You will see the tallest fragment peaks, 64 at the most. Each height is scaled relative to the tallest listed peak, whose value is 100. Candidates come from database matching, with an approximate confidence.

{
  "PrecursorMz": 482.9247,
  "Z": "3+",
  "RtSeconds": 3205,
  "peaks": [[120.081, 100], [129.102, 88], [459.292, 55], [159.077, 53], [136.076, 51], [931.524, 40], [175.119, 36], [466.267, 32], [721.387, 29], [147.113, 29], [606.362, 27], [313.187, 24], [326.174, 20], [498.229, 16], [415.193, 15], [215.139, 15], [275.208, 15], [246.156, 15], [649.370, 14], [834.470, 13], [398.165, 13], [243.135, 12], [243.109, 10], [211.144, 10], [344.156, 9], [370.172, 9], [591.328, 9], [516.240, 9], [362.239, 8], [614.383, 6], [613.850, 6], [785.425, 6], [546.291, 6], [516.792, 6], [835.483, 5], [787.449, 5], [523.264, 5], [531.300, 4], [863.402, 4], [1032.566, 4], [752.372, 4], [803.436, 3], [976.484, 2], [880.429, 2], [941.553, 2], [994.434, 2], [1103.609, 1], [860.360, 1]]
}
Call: TGANATPLDFPSKK
Estimated confidence: 99%
PTMs: none; Elemental formula: C64H103N17O21; Theoretical neutral mass: 1445.7514 Da; Precursor error: +0.6 ppm; Share of listed intensity explained: 71%; Backbone bonds with an ion: 11 of 13; Protein match: Splicing factor 1 (Sf1, Q64213); Protein positions: 3-16; Precursor neutral mass: 1445.752 Da; Residues the ladder does not order: T1-G2, A3-N4
Peaks accounted for: 147.113 = y1; 275.208 = y2; 362.239 = y3; 459.292 = y4; 606.362 = y5; 721.387 = y6; 834.470 = y7; 931.524 = y8; 466.267 = y8^2+; 1032.566 = y9; 516.792 = y9^2+; 1103.609 = y10; 159.077 = b2; 344.156 = b4; 415.193 = b5; 516.240 = b6; 129.102 = y1-H2O; 398.165 = b5-NH3; 498.229 = b6-H2O; 211.144 = internal-PL; 243.109 = internal-GAN; 313.187 = internal-PSK; 120.081 = imm F

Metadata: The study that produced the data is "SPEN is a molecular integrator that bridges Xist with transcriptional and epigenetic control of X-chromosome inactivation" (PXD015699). The sample was sourced from Mus musculus. The sample: material: nuclear extract; extract: GFP-trap immunoprecipitate. Proteolysis was carried out with trypsin. Recorded with HCD fragmentation (instrument: Q Exactive HF-X).